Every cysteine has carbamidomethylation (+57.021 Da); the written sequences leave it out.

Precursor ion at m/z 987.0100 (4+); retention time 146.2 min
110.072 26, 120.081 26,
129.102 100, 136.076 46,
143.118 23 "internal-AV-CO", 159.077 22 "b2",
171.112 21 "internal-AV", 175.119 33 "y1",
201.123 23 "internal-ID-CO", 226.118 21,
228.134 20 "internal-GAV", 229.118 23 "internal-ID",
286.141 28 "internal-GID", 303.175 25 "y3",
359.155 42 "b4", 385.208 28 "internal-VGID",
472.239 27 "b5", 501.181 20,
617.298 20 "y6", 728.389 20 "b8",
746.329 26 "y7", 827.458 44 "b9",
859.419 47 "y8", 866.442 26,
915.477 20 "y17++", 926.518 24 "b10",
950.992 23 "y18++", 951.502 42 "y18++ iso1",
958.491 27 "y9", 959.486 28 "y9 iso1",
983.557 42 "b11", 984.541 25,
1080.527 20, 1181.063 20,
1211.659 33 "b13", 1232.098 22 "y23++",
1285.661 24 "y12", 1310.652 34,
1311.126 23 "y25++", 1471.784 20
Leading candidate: ASEAIKGAVVGIDLGTTN[Deamidated]SCVAVMEGKQAKVLENAEGAR
Chance of being right: 45%
Runners-up: ASEAIKGAVVGIDLGTTNSCVAVMEGKQAKVLENAEGAR selected as M+1 (40%); ASEAIKGAVVGIDLGTTNSCVAVMEGKQ[Deamidated]AKVLENAEGAR (15%)
Protein's organism: Homo sapiens
Observed mass: 3944.011 Da

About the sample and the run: Source species: Homo sapiens. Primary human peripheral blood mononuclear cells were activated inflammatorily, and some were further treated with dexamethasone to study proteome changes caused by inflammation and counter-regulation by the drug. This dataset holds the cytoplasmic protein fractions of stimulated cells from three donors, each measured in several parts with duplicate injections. MS2 fragmentation method: HCD.